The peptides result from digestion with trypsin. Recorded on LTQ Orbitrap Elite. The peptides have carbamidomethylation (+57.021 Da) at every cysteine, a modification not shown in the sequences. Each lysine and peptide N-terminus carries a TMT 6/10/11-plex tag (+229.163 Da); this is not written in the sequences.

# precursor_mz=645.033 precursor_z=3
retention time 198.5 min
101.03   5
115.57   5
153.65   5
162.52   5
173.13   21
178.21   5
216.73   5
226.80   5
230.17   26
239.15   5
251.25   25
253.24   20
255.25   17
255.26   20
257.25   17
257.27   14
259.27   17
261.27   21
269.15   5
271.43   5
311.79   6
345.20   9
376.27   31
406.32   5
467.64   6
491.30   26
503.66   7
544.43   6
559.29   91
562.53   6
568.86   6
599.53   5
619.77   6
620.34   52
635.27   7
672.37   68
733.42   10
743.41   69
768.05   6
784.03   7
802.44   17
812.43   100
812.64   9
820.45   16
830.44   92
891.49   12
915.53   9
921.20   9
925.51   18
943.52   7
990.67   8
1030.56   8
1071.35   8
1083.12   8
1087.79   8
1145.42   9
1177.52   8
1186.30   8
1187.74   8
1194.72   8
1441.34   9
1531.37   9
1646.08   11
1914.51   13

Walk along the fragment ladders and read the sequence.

The neutral mass of the precursor (m/z 645.033, 3+) is 1932.077 Da.

y series (read from the C-terminus; start 19.018, water plus a proton):
y1 376.27: +357.25 = K(+229.16)
y2 491.30: +115.03 = D
y3 620.34: +129.04 = E
y4 733.42: +113.08 = L/I
y5 820.45: +87.03 = S
y6 891.49: +71.04 = A
The gap from the last y ion to the whole peptide (MH+) is 1041.59, which corresponds to residues not identified by this step

From the N-terminus, the b series, with one proton (1.007) as its origin:
b1 345.20: +344.19 = D with the terminal +229.16
b3 559.29: +214.09 = a gap that fits D + V (order open)
b4 672.37: +113.08 = L/I
b5 743.41: +71.04 = A
b6 830.44: +87.03 = S
b7 943.52: +113.08 = L/I

Across the two ladders, b 943.52 to the complement of y 891.49: 99.08 = V

So far the sequence reads D<214.09>LASLVASLEDK, with masses in place of the unread parts. Any L could be I.

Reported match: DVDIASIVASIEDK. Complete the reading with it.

Gap 214.09 -> VD (214.095)
Whole peptide: calculated 1932.082 Da, measured 1932.077.

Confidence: 0.99
Assigned peaks: {"376.27": "y1", "491.30": "y2", "620.34": "y3", "733.42": "y4", "820.45": "y5", "891.49": "y6", "345.20": "b1", "559.29": "b3", "672.37": "b4", "743.41": "b5", "830.44": "b6", "943.52": "b7", "802.44": "y5-H2O", "812.43": "b6-H2O", "925.51": "b7-H2O", "915.53": "a7", "230.17": "whole tag"}